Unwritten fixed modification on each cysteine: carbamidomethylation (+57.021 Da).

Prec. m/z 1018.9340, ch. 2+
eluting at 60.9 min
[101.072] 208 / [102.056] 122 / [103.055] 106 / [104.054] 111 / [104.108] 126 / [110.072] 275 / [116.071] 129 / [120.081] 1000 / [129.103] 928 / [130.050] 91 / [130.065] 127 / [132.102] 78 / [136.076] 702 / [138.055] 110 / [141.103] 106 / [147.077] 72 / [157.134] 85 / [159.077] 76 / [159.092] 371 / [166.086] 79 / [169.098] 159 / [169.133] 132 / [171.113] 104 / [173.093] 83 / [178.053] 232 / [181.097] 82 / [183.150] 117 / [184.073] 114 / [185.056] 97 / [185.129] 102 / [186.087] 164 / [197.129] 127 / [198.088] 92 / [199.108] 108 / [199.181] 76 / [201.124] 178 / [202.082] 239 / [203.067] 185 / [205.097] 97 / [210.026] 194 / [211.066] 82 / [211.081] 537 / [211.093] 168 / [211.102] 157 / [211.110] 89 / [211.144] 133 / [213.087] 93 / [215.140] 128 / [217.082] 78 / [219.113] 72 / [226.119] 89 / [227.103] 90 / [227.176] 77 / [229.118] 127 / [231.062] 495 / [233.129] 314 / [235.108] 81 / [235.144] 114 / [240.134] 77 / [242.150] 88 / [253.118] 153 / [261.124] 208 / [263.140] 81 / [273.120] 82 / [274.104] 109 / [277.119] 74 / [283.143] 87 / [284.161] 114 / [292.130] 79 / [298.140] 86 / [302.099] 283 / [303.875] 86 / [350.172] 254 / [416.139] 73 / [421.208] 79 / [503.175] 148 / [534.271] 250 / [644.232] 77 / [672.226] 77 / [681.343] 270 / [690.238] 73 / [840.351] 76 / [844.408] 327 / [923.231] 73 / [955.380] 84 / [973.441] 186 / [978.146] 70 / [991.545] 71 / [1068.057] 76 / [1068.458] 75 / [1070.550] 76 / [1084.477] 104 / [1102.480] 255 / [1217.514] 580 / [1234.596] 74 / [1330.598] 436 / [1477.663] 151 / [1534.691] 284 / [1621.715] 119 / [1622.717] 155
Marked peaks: 263.140 (y2 +LM), 534.271 (y4 +RD), 681.343 (y5 +F), 844.408 (y6 +Y), 973.441 (y7 +E), 1102.480 (y8 +E), 1217.514 (y9 +D), 1330.598 (y10 +L), 1477.663 (y11 +F), 1534.691 (y12 +G), 1621.715 (y13 +S), 231.062 (b2 +DD), 302.099 (b3 +A), 416.139 (b4 +N), 503.175 (b5 +S), 1084.477 (y8-H2O), 690.238 (b7-NH3), 203.067 (a2), 274.104 (a3), 273.120 (int. ANS), 292.130 (int. SGF), 102.056 (imm E), 104.054 (imm M), 120.081 (imm F), 136.076 (imm Y), 1622.717 (y13 isotope)
Leading candidate: DDANSGFLDEEYFRDLM
How sure: secure
Next best: none in contention
Error: +3.2 ppm; Matched intensity: 40%; Cleavages seen: 13 of 16; Protein match: Uncharacterized protein (BOX15_Mlig010589g1, A0A267DI56); Protein positions: 109-125; Measured neutral mass: 2035.853 Da; Cleavage: one end was not made by the enzyme; Residues whose order the peaks leave open: R14-D15, L16-M17

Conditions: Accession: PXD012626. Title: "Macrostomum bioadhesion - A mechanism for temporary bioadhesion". Organism: Macrostomum lignano. Conditions of this sample: strain: DV1; material: tail tissue; extract: deglycosylated. Protease used: Lys-N. The instrument in this experiment was Q Exactive; ions were fragmented by HCD.